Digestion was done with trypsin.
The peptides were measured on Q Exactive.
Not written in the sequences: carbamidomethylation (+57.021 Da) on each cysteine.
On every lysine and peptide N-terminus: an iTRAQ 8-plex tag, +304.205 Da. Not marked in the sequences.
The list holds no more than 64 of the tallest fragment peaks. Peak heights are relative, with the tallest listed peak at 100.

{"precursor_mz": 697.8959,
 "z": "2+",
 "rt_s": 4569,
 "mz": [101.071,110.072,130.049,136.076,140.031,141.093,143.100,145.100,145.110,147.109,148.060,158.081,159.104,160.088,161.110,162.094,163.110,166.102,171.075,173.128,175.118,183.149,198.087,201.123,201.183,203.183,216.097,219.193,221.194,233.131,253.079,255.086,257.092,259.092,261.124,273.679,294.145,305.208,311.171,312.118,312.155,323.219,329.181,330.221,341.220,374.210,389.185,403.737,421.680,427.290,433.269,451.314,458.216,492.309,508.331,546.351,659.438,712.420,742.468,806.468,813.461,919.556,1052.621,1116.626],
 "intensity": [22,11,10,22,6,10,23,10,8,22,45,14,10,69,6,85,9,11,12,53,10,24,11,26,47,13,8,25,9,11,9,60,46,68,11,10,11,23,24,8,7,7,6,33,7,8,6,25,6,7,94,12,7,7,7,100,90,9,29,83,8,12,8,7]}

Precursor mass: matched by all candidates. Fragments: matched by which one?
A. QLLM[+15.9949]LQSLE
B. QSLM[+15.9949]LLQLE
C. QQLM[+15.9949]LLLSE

Choose A, QLLM[+15.9949]LQSLE.

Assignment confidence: 0.99
Assignments: 546.351 is b2; 433.269 is b1; 659.438 is b3; 806.468 is b4; 148.060 is y1; 742.468 is b4-CH4SO; 311.171 is internal-LQS-H2O; 305.208 is cleaved tag; 101.071 is Q immonium; 919.556 is b5; 130.049 is y1-H2O; 374.210 is internal-LLM[+15.9949]; 1116.626 is b7-H2O; 458.216 is y4-H2O; 329.181 is internal-LQS; 389.185 is internal-M[+15.9949]LQ